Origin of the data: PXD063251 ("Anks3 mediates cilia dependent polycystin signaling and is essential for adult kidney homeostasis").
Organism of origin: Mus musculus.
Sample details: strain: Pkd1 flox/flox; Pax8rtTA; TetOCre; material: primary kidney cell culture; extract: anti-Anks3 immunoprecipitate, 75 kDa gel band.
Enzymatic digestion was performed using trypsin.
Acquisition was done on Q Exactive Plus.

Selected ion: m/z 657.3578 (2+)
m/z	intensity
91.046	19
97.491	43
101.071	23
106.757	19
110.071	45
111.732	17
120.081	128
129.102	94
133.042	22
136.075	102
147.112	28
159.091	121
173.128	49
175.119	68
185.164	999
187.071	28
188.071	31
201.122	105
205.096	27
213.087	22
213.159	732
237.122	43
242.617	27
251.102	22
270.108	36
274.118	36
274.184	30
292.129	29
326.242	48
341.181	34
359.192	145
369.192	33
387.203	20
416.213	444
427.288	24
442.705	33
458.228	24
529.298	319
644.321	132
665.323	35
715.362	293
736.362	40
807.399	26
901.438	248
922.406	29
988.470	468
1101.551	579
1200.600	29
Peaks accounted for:
- 147.112: y1
- 359.192: y3
- 416.213: y4
- 529.298: y5
- 644.321: y6
- 715.362: y7
- 901.438: y8
- 988.470: y9
- 1101.551: y10
- 213.159: b2
- 326.242: b3
- 129.102: y1-18
- 341.181: y3-18
- 442.705: y8-17^2
- 185.164: a2
- 173.128: LS-28 internal
- 187.071: AD internal
- 201.122: LS internal
- 213.087: PD internal
- 270.108: GPD internal
- 274.118: SW internal
- 369.192: LSW-18 internal
- 387.203: LSW internal
- 159.091: imm W
Sequence: LVLSWADLGPDK (prob. 99%)
Mods: none
Elemental formula: C61H96N14O18
Matched intensity: 85%
Backbone bonds with an ion: 9 of 11
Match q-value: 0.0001
Taxon: Mus musculus
Observed mass: 1312.701 Da